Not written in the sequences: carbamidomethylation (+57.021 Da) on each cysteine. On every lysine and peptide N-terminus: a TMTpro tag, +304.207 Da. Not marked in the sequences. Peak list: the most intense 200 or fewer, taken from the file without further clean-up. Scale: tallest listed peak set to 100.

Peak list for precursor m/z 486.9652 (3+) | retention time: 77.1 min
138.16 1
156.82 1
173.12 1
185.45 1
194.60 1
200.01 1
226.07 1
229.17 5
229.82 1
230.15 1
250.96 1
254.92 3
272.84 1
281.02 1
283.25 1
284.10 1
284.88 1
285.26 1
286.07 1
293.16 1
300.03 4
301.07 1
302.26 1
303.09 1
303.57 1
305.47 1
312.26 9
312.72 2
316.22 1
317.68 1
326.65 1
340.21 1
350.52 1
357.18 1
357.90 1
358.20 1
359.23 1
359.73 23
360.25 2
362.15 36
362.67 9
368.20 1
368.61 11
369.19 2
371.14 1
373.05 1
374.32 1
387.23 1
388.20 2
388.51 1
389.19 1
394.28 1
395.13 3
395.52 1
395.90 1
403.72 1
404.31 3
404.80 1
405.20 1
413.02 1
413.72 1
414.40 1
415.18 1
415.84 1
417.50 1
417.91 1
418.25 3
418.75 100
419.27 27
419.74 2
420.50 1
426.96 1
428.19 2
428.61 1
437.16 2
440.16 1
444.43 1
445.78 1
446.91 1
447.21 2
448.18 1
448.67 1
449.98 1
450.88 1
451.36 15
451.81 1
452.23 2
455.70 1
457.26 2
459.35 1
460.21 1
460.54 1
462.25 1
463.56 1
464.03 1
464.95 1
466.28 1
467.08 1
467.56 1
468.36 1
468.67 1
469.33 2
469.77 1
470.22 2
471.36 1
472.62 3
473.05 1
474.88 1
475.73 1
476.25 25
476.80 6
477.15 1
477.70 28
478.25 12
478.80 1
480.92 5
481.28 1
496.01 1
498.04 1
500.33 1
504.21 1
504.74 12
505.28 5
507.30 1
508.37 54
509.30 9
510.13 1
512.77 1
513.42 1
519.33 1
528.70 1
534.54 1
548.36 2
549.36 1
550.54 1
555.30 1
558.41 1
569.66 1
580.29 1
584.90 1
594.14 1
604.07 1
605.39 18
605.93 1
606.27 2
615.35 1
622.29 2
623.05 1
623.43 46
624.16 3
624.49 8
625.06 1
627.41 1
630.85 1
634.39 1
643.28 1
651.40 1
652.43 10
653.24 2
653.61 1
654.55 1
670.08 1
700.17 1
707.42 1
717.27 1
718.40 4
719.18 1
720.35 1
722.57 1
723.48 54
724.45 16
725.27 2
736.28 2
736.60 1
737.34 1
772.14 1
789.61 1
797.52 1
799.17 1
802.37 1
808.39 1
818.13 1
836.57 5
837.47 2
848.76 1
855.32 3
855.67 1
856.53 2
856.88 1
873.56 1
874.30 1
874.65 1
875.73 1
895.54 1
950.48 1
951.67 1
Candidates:
#1 VTFALDGK [0.99]
PTMs: only the fixed ones
Elemental formula: C55[13C]14H113N11[15N]4O18
Calculated mass: 1457.8739 Da
Precursor mass error: -0.1 ppm
Matched intensity: 69%
Bond coverage: 6 of 7
Measured neutral mass: 1457.874 Da
Order not shown by the fragments: V1-T2
Peak annotations: 254.92 is y2^2+, 312.26 is y3^2+, 359.73 is y4-H2O^2+, 362.15 is b4^2+, 368.61 is y4^2+, 418.75 is b5^2+, 451.36 is y1, 476.25 is b6^2+, 477.70 is y6^2+, 504.74 is b7^2+, 505.28 is b2, 508.37 is y2, 509.30 is y2 13C, 605.39 is y3-H2O, 623.43 is y3, 652.43 is b3, 653.24 is b3 13C, 723.48 is b4, 724.45 is b4 13C, 836.57 is b5, 837.47 is b5 13C

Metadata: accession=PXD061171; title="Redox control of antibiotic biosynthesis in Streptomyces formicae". The material is from Streptomyces formicae. Conditions of this sample: material: whole-cell biomass; medium: SFM agar; time: 5 days growth. Proteolytic enzyme: trypsin. Fragmentation was carried out by CID, with Orbitrap Eclipse as the instrument. Fragment masses are of low resolution, good to about 0.5 m/z.